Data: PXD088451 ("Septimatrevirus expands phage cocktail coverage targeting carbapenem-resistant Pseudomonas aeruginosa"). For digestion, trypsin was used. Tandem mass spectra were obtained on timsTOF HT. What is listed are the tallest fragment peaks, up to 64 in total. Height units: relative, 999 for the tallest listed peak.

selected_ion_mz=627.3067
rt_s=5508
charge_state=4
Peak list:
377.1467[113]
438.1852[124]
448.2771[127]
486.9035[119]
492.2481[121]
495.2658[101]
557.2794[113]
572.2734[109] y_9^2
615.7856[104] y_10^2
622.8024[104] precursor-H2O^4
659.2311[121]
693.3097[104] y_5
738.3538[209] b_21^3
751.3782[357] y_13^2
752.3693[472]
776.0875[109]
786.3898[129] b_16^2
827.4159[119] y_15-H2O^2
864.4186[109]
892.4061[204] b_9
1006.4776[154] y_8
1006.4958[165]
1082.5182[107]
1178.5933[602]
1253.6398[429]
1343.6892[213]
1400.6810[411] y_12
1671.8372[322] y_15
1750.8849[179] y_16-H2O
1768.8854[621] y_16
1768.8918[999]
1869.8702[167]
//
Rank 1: IGSSYETPGLTGLSHALEHMMFK
ID confidence: very high, 99%
Lower-ranked matches: none close
Modified residues: none; Formula: C111H172N28O34S2; Share of listed intensity explained: 42%; Cleavages seen: 11 of 22; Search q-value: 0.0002; Observed mass: 2505.198 Da